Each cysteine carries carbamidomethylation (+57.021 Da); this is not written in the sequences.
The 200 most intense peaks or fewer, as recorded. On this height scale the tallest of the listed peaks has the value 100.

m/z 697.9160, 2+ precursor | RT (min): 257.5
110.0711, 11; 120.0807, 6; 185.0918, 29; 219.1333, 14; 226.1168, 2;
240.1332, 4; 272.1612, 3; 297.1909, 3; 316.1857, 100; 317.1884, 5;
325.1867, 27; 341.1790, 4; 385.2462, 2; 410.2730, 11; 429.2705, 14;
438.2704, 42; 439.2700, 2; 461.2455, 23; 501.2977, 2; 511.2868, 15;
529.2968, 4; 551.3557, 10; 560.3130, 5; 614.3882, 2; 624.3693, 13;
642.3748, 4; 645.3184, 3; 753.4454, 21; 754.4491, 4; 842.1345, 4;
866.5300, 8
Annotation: y2 219.1333, y3 316.1857, y4 429.2705, y8 753.4454, y9 866.5300, b6 529.2968, b7 642.3748, b3-H2O 240.1332, b4-H2O 341.1790, b6-H2O 511.2868, b7-H2O 624.3693, a6 501.2977, a7 614.3882, int(PS) 185.0918, int(PAG) 226.1168, int(LTG) 272.1612, int(PAGV) 325.1867, int(LTGL) 385.2462, int(PAGVL) 438.2704, y3 13C 317.1884, int(PAGVL) 13C 439.2700, y8 13C 754.4491
Matches:
1. GSLTGLLPAGVLPSL: fairly confident
Molecular formula: C64H111N15O19
Monoisotopic mass: 1393.8181 Da
Bond coverage: 5 of 14
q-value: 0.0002
Protein match: Histidine ammonia-lyase (hutH, Q88CZ7)

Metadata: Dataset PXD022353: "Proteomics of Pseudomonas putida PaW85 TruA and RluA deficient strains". organism=Pseudomonas putida KT2440. Conditions of this sample: strain: PaW85 (KT2440 isogenic); material: whole cells; genotype: truA deletion; medium: M9 glucose + casamino acids; time: mid-log phase. Proteolytic enzyme: trypsin. Measured on LTQ Orbitrap XL.